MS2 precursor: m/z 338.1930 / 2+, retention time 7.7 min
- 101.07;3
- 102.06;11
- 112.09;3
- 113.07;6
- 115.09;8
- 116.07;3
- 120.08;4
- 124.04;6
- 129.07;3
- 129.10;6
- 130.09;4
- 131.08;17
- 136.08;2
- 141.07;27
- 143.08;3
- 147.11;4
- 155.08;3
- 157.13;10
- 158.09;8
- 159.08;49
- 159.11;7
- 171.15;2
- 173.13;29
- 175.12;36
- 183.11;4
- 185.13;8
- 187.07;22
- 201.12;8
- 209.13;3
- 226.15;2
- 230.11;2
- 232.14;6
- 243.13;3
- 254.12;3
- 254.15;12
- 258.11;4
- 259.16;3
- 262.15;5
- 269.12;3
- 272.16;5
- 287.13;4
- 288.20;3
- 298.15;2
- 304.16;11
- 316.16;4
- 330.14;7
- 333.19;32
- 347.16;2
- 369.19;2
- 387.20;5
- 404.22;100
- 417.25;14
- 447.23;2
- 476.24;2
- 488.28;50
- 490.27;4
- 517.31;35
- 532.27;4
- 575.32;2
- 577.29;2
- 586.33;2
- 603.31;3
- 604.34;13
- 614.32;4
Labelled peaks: 175.12 y1 | 333.19 y3 | 404.22 y4 | 517.31 y5 | 259.16 y5++ | 604.34 y6 | 159.08 b2 | 272.16 b3 | 158.09 y1-NH3 | 316.16 y3-NH3 | 387.20 y4-NH3 | 586.33 y6-H2O | 141.07 b2-H2O | 254.15 b3-H2O | 131.08 a2 | 101.07 internal AG-CO | 129.07 internal AG | 157.13 internal IA-CO | 173.13 internal SI-CO | 183.11 internal SI-H2O | 185.13 internal IA | 201.12 internal SI | 230.11 internal AGT | 112.09 immonium R-NH3
Leading candidate: ASIAGTR
Estimated probability: 98%
Modified residues: none | Calculated monoisotopic mass: 674.3711 Da | Error: +0.5 ppm | Bond coverage: 5 of 6 | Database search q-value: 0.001 | Precursor neutral mass: 674.371 Da

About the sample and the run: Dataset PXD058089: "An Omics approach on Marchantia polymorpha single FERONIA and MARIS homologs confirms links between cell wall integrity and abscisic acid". The analysed material came from Marchantia polymorpha. The study compares Marchantia polymorpha knock-down mutants of the FERONIA homolog (Mpfer-1) and the MARIS homolog (Mpmri-1) with wild-type Tak-1 and Tak-2 by transcriptomics and proteomics. It asks how these cell wall integrity components regulate defense and abscisic acid responses. Sample details: run type: fraction series; material: thallus with rhizoids; pooled conditions: Tak-1, Tak-2, Mpfer-1, Mpmri-1; extract: strong cation exchange fractionation; fraction: SCX fraction 5. The protease used was trypsin. The fragmentation method was HCD, and the measurements were made on Q Exactive Plus.